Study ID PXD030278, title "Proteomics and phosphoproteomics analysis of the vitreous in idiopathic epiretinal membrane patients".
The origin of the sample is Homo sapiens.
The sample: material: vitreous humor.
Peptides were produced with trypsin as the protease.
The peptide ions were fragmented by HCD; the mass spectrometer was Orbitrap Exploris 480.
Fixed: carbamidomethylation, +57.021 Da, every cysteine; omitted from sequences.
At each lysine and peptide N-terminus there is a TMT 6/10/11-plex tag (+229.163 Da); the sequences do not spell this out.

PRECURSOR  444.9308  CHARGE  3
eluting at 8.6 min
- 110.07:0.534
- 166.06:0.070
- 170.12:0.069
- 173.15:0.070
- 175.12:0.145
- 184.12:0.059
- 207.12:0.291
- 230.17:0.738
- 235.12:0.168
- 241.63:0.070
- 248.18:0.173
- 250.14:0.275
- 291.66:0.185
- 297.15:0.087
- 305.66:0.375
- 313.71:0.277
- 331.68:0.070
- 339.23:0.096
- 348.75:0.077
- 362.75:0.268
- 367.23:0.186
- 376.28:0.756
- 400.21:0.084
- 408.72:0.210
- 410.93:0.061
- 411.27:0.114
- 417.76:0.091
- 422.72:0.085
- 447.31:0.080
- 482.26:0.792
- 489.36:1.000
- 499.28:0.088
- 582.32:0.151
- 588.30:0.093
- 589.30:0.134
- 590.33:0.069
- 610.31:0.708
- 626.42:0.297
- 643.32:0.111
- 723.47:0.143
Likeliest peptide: HDQPHLK (prob. 98%)
Precursor mass error: -0.7 ppm
Intensity explained: 74%
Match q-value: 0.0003
From protein: Cystatin-C (CST3, P01034)
Protein positions: 112-118
Taxon: Homo sapiens
Observed mass: 1331.771 Da
Specificity: one end was not made by the enzyme
Stretches of unproven order: none
Interpreted peaks:
ion	m/z
imm H	110.07
b1++	184.12
int. PH-CO	207.12
tag ion	230.17
int. PH	235.12
b2++	241.63
b3-NH3++	297.15
b3++	305.66
y3++	313.71
a1	339.23
b1	367.23
y1	376.28
y5-NH3++	417.76
b5++	422.72
b2	482.26
y2	489.36
a3	582.32
b3	610.31
y3	626.42
y4	723.47